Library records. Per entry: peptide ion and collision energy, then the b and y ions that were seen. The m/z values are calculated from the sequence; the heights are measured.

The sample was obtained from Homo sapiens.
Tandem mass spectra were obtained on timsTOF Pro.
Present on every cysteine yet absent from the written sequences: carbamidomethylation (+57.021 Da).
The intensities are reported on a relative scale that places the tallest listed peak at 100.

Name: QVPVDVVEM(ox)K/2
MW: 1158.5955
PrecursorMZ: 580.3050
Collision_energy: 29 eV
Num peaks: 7
294.1482 82 y2
522.2592 40 y4
621.3276 43 y5
736.3546 100 y6
835.4230 80 y7
932.4758 80 y8
1031.5442 86 y9

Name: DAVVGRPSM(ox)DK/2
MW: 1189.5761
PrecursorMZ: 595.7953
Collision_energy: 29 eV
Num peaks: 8
262.1397 77 y2
286.1397 100 b3
593.2599 70 y5
749.3610 63 y6
782.4155 50 b8
806.3825 14 y7
905.4509 29 y8
1044.4779 48 b10

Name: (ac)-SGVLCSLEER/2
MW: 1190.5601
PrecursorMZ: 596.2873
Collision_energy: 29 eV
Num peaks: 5
286.1397 75 b3
793.3509 93 y6
888.4131 58 b8
906.4349 100 y7
1005.5034 41 y8

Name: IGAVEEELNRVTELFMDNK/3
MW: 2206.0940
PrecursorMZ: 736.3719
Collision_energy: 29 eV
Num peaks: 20
242.1499 10 b3
341.2183 73 b4
376.1827 49 y3
448.7128 23 y7²⁺
470.2609 27 b5
499.2366 49 y8²⁺
605.8250 65 b11²⁺
626.8214 40 y10²⁺
654.2916 28 y5
683.8428 48 y11²⁺
740.3848 46 y12²⁺
777.4121 78 b14²⁺
869.4274 66 y14²⁺
896.4182 39 y7
916.4666 22 b16²⁺
933.9487 100 y15²⁺
983.4830 29 y16²⁺
997.4659 17 y8
1019.0015 73 y17²⁺
1047.5122 59 y18²⁺

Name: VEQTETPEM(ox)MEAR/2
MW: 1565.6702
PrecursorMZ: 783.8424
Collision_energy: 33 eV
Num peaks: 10
229.1183 100 b2
357.1768 83 b3
506.2391 49 y4
688.3148 27 b6
785.3676 57 b7
879.3699 43 y7
980.4176 39 y8
1061.4456 49 b9
1192.4861 29 b10
1210.5078 40 y10